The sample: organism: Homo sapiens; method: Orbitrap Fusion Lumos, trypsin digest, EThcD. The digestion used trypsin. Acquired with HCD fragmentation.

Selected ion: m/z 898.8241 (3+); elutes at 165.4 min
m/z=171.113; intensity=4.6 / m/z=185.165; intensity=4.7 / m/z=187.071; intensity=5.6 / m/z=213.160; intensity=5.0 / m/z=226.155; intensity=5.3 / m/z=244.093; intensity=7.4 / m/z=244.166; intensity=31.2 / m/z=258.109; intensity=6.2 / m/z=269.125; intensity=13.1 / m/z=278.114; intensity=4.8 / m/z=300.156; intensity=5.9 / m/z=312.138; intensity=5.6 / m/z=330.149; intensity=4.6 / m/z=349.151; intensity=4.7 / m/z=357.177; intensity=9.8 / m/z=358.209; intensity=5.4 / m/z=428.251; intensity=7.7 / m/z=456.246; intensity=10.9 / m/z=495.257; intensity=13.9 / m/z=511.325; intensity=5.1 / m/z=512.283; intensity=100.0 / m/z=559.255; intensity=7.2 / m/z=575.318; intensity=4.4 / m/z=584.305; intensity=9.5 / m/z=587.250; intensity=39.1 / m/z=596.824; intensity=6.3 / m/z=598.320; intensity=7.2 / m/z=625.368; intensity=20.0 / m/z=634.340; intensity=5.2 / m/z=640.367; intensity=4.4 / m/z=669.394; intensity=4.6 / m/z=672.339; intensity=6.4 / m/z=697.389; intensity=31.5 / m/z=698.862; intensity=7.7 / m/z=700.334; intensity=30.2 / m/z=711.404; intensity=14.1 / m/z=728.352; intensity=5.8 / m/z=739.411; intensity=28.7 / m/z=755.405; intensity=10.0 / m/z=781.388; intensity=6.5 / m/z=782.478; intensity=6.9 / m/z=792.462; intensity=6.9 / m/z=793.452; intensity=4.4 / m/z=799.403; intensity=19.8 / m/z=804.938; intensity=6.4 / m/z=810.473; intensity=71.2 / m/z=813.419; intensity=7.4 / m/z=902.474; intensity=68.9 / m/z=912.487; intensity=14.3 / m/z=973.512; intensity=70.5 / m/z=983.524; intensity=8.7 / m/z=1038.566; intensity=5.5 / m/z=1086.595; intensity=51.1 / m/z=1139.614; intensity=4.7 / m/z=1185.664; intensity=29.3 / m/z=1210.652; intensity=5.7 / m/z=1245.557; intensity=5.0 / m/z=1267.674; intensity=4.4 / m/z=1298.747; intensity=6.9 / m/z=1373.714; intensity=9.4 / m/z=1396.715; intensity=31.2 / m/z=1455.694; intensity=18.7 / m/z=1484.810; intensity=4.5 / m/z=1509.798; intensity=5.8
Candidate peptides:
1. VAEGVQLLPMTAGEIVLAYNLPGNPK (prob. 99%)
Elemental formula: C122H200N30O36S; Calculated mass: 2693.4462 Da; Matched intensity: 78%; Observed mass: 2693.450 Da
What each peak is:
244.166 y2
358.209 y3
512.283 y5
625.368 y6
739.411 y7
902.474 y8
973.512 y9
1086.595 y10
1185.664 y11
1298.747 y12
1484.810 y14
171.113 b2
300.156 b3
357.177 b4
456.246 b5
584.305 b6
697.389 b7
810.473 b8
1038.566 b10
1139.614 b11
1210.652 b12
1267.674 b13
1396.715 b14
1509.798 b15
226.155 y2-H2O
495.257 y5-NH3
792.462 b8-H2O
793.452 b8-NH3
428.251 a5
669.394 a7
782.478 a8
185.165 int IV-CO
187.071 int EG
213.160 int IV
258.109 int AEG
269.125 int PGN
278.114 int YN
312.138 int PMT-H2O
330.149 int PMT
349.151 int AYN
587.250 int PMTAGE